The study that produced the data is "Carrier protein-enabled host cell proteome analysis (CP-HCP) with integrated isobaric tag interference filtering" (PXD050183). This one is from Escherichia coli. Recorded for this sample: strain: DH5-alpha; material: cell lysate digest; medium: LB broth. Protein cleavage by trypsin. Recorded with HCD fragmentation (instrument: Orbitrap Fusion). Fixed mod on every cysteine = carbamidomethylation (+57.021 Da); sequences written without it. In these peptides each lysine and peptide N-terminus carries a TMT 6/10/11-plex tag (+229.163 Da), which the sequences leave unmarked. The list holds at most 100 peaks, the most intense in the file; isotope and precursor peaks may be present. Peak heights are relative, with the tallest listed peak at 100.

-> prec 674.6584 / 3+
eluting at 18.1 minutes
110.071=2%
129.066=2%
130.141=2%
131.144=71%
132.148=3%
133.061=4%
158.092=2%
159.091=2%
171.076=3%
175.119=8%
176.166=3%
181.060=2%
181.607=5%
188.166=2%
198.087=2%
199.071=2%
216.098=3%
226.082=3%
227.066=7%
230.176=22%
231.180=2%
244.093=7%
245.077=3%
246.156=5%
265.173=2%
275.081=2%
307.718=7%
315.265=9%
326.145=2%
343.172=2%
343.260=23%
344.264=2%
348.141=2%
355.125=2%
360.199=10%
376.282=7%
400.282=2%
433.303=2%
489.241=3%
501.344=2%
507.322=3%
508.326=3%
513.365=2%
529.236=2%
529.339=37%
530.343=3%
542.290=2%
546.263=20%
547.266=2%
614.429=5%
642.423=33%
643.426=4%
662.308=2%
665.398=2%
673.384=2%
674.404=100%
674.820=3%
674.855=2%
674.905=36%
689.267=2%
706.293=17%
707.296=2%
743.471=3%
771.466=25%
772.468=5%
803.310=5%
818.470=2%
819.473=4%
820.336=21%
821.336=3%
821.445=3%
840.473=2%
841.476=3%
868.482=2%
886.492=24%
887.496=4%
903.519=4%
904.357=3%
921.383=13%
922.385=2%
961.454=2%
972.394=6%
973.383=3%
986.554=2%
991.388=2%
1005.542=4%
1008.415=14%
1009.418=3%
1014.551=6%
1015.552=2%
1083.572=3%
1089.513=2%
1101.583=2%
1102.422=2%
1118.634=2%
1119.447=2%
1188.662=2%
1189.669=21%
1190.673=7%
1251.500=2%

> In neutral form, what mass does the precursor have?
The expression (m/z − 1.00728) × 3 evaluates to 2020.953 Da.

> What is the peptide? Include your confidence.
IWIEDQSTNCGENAR [very strong, 99%]

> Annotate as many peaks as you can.
reporter ion (130.141) | reporter ion (131.144) | reporter ion M+1 (132.148) | y1-NH3 (158.092) | Imm-W (159.091) | y1 (175.119) | int. QS-H2O (198.087) | int. QS (216.098) | int. ED-H2O (227.066) | int. DQ (244.093) | int. ED (245.077) | y2 (246.156) | int. NC (275.081) | y3-NH3 (343.172) | y3 (360.199) | y4 (489.241) | y5-NH3 (529.236) | y5 (546.263) | y5 M+1 (547.266) | a3 (614.429) | b3 (642.423) | b3 M+1 (643.426) | y6-NH3 (689.267) | y6 (706.293) | y6 M+1 (707.296) | b4 (771.466) | b4 M+1 (772.468) | y7-NH3 (803.310) | y7 (820.336) | y7 M+1 (821.336) | b5-H2O (868.482) | b5 (886.492) | b5 M+1 (887.496) | y8-NH3 (904.357) | y8 (921.383) | y8 M+1 (922.385) | a6 (986.554) | y9-NH3 (991.388) | y9 (1008.415) | y9 M+1 (1009.418) | b6 (1014.551) | b6 M+1 (1015.552) | b7-H2O (1083.572) | b7 (1101.583) | y10-NH3 (1119.447) | y11 (1251.500)

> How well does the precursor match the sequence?
The error is +2.9 ppm relative to the theoretical m/z of 674.6565.

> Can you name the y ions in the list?
y1, y2, y3, y4, y5, y6, y7, y8, y9 and y11.

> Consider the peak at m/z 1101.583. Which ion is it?
mz=1101.583; ion=b7; description=the first 7 residues (IWIEDQS), charge 1+

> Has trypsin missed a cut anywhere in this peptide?
None present.